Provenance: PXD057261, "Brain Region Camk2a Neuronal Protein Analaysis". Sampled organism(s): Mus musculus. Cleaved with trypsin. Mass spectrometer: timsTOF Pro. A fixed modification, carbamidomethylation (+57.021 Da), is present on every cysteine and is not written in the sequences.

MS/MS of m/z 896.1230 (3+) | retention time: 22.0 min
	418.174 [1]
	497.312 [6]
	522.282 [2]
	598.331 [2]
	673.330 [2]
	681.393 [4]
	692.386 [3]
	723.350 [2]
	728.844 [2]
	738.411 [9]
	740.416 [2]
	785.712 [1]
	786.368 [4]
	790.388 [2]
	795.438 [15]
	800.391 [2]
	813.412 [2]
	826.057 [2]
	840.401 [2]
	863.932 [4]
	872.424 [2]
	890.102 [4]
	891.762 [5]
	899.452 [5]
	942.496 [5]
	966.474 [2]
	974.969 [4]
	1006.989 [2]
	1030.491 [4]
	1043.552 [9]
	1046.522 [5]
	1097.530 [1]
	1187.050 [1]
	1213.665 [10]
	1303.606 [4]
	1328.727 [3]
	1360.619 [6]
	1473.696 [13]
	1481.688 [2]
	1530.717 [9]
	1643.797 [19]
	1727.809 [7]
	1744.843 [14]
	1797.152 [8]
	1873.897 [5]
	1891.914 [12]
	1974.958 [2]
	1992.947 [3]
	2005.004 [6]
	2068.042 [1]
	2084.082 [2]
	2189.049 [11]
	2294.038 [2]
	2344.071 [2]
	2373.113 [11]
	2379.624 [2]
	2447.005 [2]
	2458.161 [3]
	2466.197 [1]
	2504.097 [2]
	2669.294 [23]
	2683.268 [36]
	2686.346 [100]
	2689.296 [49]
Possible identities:
- GPRPGSLDYSSGEGLGLTFGGPSPGPVK 90%
Modifications: none
Chemical formula: C119H184N32O39
Monoisotopic mass: 2685.3398 Da
Error: +2.7 ppm
Explained intensity: 57%
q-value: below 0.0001
Protein match: SH3 and multiple ankyrin repeat domains protein 3 (Shank3, Q4ACU6)
Residues: 990-1017
Organism: Mus musculus
Observed mass: 2685.347 Da
Stretches of unproven order: G1-S10, S11-E13, P22-S23, P24-K28
Labelled peaks: 2686.346 -> precursor, 1643.797 -> b(17), 795.438 -> y(9), 1744.843 -> b(18), 1473.696 -> b(15), 1891.914 -> b(19), 1213.665 -> y(13), 1043.552 -> y(11), 738.411 -> y(8), 1530.717 -> b(16), 1727.809 -> b(18)-NH3, 1360.619 -> b(14), 497.312 -> y(5), 1873.897 -> b(19)-H2O, 942.496 -> y(10), 890.102 -> precursor-H2O+++, 1303.606 -> b(13), 1030.491 -> b(10), 974.969 -> b(20)++, 681.393 -> y(7), 863.932 -> b(18)-H2O++, 692.386 -> y(15)++, 728.844 -> b(15)-NH3++, 813.412 -> b(17)-H2O++, 522.282 -> y(11)++, 966.474 -> b(20)-NH3++, 598.331 -> y(13)-H2O++